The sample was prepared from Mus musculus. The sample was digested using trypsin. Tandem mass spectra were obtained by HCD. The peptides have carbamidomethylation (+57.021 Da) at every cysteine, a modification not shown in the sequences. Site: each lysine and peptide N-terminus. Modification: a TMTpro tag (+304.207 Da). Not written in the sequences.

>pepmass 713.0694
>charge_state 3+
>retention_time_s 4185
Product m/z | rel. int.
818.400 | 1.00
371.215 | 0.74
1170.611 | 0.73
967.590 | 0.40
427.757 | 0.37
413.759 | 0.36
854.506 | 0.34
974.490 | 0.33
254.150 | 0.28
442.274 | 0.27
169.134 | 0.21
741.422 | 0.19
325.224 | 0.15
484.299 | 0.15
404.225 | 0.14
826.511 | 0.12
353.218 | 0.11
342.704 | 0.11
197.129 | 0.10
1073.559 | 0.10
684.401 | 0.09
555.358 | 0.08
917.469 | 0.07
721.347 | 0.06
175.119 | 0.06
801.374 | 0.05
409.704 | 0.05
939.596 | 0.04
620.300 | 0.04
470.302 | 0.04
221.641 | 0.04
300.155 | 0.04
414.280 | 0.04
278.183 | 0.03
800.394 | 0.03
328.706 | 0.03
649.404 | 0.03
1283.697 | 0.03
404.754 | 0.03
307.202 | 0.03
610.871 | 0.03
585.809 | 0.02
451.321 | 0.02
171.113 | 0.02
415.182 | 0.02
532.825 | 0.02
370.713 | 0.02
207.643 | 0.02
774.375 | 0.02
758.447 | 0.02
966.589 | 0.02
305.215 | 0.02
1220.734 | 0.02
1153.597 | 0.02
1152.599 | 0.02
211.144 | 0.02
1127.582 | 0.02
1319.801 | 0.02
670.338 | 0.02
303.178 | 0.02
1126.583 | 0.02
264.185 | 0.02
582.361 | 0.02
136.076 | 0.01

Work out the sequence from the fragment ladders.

The neutral mass of the precursor (m/z 713.0694, 3+) is 2136.186 Da.

y series | from C-terminus | start H2O + H+ (19.018):
y1 175.119: +156.101 = R
y2 303.178: +128.059 = Q
y3 404.225: +101.047 = T
y5 620.300: +216.075 = a gap consistent with D + T, or E + S
y6 721.347: +101.047 = T
y7 818.400: +97.053 = P
y8 917.469: +99.069 = V
y9 974.490: +57.021 = G
y10 1073.559: +99.069 = V
y11 1170.611: +97.052 = P
y12 1283.697: +113.086 = L/I
From the last y ion to the intact peptide (MH+): 853.50 = a gap that this step does not resolve

b series, read from the N-terminus, beginning at a proton (1.007):
b1 442.274: +441.267 = H with the terminal +304.21
b2 555.358: +113.084 = L/I
b3 684.401: +129.043 = E
b4 741.422: +57.021 = G
b5 854.506: +113.084 = L/I
b6 967.590: +113.084 = L/I
b ion 1220.734: +253.144 = a gap consistent with P + R
b ion 1319.801: +99.067 = V

The steps fix HLEGLLPVGVPT{216.075}TQR, where a mass stands for residues that they leave open. L stands for leucine or isoleucine, which have the same mass.

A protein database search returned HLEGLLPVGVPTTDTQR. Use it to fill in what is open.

TD weighs 216.075, for the gap of 216.075.
Total: 2136.186 Da calculated, 2136.186 Da from the precursor.

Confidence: firm, 99%
Peak assignments: {"169.134": "PV-CO internal", "171.113": "GL internal", "175.119": "y1", "197.129": "PV internal", "211.144": "LP internal", "221.641": "b1++", "254.150": "PVG internal", "278.183": "b2++", "300.155": "LEG internal", "303.178": "y2", "305.215": "cleaved tag", "342.704": "b3++", "353.218": "PVGV internal", "371.215": "b4++", "404.225": "y3", "409.704": "y7++", "414.280": "a1", "415.182": "PTTD internal", "427.757": "b5++", "442.274": "b1", "484.299": "b6++", "532.825": "b7++", "555.358": "b2", "582.361": "b8++", "585.809": "y11++", "610.871": "b9++", "620.300": "y5", "684.401": "b3", "721.347": "y6", "741.422": "b4", "800.394": "y7-H2O", "801.374": "y7-NH3", "818.400": "y7", "826.511": "a5", "854.506": "b5", "917.469": "y8", "939.596": "a6", "967.590": "b6", "974.490": "y9", "1073.559": "y10", "1152.599": "y11-H2O", "1153.597": "y11-H2O isotope", "1170.611": "y11", "1220.734": "b9", "1283.697": "y12", "1319.801": "b10"}